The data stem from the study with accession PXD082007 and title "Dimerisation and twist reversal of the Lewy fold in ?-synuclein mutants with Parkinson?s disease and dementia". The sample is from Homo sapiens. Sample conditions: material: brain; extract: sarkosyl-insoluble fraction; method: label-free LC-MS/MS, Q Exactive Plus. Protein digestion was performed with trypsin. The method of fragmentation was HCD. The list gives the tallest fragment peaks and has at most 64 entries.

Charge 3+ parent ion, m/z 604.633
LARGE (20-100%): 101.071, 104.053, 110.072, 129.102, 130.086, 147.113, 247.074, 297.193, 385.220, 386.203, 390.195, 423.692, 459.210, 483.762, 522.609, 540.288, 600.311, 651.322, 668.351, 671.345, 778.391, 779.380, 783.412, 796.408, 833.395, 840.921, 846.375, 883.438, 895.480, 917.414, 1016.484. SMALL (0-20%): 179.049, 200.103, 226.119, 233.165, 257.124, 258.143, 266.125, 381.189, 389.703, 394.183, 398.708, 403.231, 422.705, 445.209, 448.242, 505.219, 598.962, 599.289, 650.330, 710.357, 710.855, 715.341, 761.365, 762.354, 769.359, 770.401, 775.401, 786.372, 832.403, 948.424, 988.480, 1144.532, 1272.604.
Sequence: MDTRVQDAVQQHQQK
Assignment confidence: 0.99
Modifications: none | Elemental formula: C73H122N26O26S | Theoretical neutral mass: 1810.8744 Da | Cleavages seen: 10 of 14 | Protein: ATPase family AAA domain-containing protein 3A (ATAD3A, Q9NVI7) | Position in protein: 554-568 | Residues whose order the peaks leave open: T3-D7
What each peak is: 147.113 (y1+); 403.231 (y3+); 540.288 (y4+); 668.351 (y5+); 796.408 (y6+); 398.708 (y6++); 895.480 (y7+); 448.242 (y7++); 483.762 (y8++); 783.412 (y13++); 522.609 (y13+++); 840.921 (y14++); 247.074 (b2+); 846.375 (b7+); 423.692 (b7++); 917.414 (b8+); 459.210 (b8++); 1016.484 (b9+); 1144.532 (b10+); 1272.604 (b11+); 769.359 (b13++); 833.395 (b14++); 129.102 (y1-H2O+); 130.086 (y1-NH3+); 258.143 (y2-NH3+); 385.220 (y3-H2O+); 386.203 (y3-NH3+); 651.322 (y5-NH3+); 779.380 (y6-NH3+); 390.195 (y6-NH3++); 832.403 (y14-NH3++); 598.962 (precursor-NH3+++); 257.124 (internal QQ); 266.125 (internal QH); 394.183 (internal QQH); 101.071 (Q immonium); 104.053 (M immonium); 110.072 (H immonium)